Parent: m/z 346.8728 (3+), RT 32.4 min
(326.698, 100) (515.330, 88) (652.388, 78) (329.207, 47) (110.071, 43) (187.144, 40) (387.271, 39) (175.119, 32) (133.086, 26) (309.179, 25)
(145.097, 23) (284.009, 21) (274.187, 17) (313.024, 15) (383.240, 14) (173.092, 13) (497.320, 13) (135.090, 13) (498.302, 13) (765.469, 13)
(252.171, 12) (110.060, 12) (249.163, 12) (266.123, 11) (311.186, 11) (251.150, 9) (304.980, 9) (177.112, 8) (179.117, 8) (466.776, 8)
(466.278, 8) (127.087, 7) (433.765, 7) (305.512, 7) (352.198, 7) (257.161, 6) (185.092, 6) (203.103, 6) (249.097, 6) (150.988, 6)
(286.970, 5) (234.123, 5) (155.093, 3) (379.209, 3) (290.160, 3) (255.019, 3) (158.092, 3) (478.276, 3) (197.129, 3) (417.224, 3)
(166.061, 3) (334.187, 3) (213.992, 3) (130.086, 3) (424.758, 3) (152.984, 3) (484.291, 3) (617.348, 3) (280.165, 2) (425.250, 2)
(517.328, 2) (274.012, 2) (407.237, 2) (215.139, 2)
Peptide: ATTIHQIVR, firm
Mods: none | Calculated mass: 1037.5982 Da | Precursor mass error: -1.5 ppm | Intensity explained: 66% | Cleavages seen: 8 of 8 | From protein: Multifunctional procollagen lysine hydroxylase and glycosyltransferase LH3 (PLOD3, O60568) | Residues: 173-181 | Organism: Homo sapiens | Observed mass: 1037.597 Da | Stretches of unproven order: none
Matched peaks: 110.071 imm H | 145.097 a2 | 158.092 y1-NH3 | 173.092 b2 | 175.119 y1 | 185.092 TT-H2O internal | 187.144 TI-CO internal | 197.129 TI-H2O internal | 203.103 TT internal | 215.139 TI internal | 251.150 IH internal | 257.161 y2-NH3 | 266.123 HQ internal | 274.187 y2 | 326.698 y5²⁺ | 334.187 TIH-H2O internal | 352.198 TIH internal | 379.209 IHQ internal | 383.240 y6²⁺ | 387.271 y3 | 424.758 y7-H2O²⁺ | 425.250 y7-NH3²⁺ | 433.765 y7²⁺ | 478.276 HQIV internal | 484.291 y8²⁺ | 497.320 y4-H2O | 498.302 y4-NH3 | 515.330 y4 | 652.388 y5 | 765.469 y6

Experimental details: Taxon: Homo sapiens. For these spectra the fragmentation method was HCD.